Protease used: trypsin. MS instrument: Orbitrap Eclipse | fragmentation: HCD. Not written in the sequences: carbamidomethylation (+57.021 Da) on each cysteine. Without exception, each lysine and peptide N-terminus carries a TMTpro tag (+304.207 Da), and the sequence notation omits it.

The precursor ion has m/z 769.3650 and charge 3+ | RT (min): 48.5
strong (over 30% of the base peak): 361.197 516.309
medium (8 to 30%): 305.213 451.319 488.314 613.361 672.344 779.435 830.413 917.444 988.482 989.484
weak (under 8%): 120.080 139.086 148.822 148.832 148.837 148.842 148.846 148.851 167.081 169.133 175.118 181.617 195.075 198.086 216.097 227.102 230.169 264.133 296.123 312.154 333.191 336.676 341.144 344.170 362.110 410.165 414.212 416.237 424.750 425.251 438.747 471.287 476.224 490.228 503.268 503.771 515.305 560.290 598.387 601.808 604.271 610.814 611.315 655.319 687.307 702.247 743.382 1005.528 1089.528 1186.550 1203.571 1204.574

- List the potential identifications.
  PNPPS[+79.9663]PENTASSAPVDWR, 0.99

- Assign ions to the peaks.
  175.12 is y1, 198.09 is int NT-H2O, 216.10 is int NT, 227.10 is int PE, 305.21 is tag ion, 312.15 is int PVD, 336.68 is y5++, 341.14 is int PEN, 344.17 is y2-NH3, 361.20 is y2, 362.11 is int PPS[+79.9663], 476.22 is y3, 488.31 is a2, 516.31 is b2, 613.36 is b3, 655.32 is y5-NH3, 672.34 is y5, 702.25 is int PPS[+79.9663]PEN, 743.38 is y6, 779.44 is b5-H3PO4, 830.41 is y7, 917.44 is y8, 988.48 is y9, 989.48 is y9 13C, 1005.53 is b7-H3PO4, 1089.53 is y10, 1186.55 is y11-NH3, 1203.57 is y11

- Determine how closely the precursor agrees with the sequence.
  The calculated m/z equals 769.3640; accordingly, the error equals +1.3 ppm.

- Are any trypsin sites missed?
  No missed sites.

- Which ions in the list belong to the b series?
  b2 and b3.